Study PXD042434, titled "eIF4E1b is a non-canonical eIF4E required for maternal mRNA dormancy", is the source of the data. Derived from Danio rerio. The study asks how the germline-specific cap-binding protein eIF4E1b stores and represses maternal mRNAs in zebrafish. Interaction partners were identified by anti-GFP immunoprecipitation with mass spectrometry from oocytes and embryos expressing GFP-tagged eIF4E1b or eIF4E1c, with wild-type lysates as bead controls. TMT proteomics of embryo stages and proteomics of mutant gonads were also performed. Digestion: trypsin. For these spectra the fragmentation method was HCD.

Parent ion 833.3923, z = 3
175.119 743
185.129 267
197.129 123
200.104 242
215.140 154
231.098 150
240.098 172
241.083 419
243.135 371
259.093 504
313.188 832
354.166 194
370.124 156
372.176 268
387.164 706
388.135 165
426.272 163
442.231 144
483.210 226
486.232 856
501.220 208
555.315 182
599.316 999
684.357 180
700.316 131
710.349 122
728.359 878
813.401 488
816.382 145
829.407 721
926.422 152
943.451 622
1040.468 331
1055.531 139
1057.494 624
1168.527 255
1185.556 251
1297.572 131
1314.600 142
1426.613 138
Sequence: IAQLEEELEEEQNNTELVN(-nh3)DR
ID confidence: 0.75
Alternative assignments: none close
Precursor neutral mass: 2497.155 Da
Peaks accounted for: y5 (599.32) | y6 (728.36) | y4 (486.23) | b3 (313.19) | y1 (175.12) | y7 (829.41) | y3 (387.16) | y9 (1057.49) | y8 (943.45) | internal EE (259.09) | b7 (813.40) | internal EE-18 (241.08) | internal LE (243.14) | y9-17 (1040.47) | internal LEE (372.18) | b2 (185.13) | y10-17 (1168.53) | y10 (1185.56) | internal AQ (200.10) | internal LEEE (501.22) | internal LEE-18 (354.17) | b5 (555.32) | b6 (684.36) | internal EEE (388.14) | b4 (426.27) | internal EEE-18 (370.12) | internal LE-28 (215.14) | y8-17 (926.42) | internal TE (231.10) | internal AQLE (442.23) | y11 (1314.60) | b9 (1055.53) | y12-17 (1426.61) | y11-17 (1297.57) | y6-18 (710.35)